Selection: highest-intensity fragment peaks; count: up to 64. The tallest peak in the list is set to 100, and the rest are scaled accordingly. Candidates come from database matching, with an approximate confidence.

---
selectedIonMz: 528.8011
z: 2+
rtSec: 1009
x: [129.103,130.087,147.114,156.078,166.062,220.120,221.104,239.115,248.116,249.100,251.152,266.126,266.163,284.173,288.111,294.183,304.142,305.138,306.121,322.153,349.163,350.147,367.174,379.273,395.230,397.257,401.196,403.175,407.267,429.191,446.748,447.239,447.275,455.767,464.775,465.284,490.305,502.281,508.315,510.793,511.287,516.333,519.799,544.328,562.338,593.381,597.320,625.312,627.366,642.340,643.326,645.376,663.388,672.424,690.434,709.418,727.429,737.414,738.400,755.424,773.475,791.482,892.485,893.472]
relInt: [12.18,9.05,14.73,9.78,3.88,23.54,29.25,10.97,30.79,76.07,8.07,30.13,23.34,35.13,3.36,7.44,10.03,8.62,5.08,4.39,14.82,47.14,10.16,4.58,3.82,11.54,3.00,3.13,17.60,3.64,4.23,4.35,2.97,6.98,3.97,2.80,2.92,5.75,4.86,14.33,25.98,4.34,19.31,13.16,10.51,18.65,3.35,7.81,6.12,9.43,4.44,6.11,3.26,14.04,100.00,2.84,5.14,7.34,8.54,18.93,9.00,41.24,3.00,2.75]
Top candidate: QHTPPVLHK
Est. probability: 0.99
Modified residues: none; Formula: C48H77N15O12; Precursor error: +0.0 ppm; Intensity explained: 75%; Cleavages seen: 7 of 8; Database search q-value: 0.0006; From protein: Ataxin-2-like protein (LOC113495904, A0A7E5VQT9); Location: 494-502
Fragment assignments: 690.434 (y6), 249.100 (b2-NH3), 350.147 (b3-NH3), 791.482 (y7), 284.173 (y2), 248.116 (b2-H2O), 266.126 (b2), 221.104 (internal HT-H2O), 266.163 (y2-H2O), 519.799 (parent-H2O²⁺), 755.424 (b7-H2O), 593.381 (y5), 407.267 (internal PPVL), 349.163 (b3-H2O), 147.114 (y1), 544.328 (internal PPVLH), 129.103 (y1-H2O), 397.257 (y3), 239.115 (internal HT), 367.174 (b3), 642.340 (b6-H2O), 130.087 (y1-NH3), 773.475 (y7-H2O), 251.152 (internal LH), 294.183 (internal PPV), 455.767 (y8-H2O²⁺), 643.326 (b6-NH3), 447.239 (b8-NH3²⁺), 446.748 (b8-H2O²⁺), 464.775 (y8²⁺), 395.230 (internal TPPV), 892.485 (b8-H2O), 447.275 (internal PVLH), 893.472 (b8-NH3)

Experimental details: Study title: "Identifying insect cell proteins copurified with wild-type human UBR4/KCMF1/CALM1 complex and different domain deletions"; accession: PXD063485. Sampled organism(s): Trichoplusia ni. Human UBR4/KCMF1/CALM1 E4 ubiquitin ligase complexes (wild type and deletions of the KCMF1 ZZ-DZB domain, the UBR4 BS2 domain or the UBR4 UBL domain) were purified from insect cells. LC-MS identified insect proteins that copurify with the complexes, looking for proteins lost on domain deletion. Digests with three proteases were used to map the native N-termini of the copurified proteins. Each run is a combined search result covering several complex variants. Experimental condition: strain: High Five cells; material: purified recombinant human UBR4/KCMF1/CALM1 complex with copurified insect proteins; extract: HisTrap affinity and size-exclusion purification. Proteolysis was carried out with trypsin. Acquisition details: instrument Orbitrap Exploris 480, fragmentation HCD.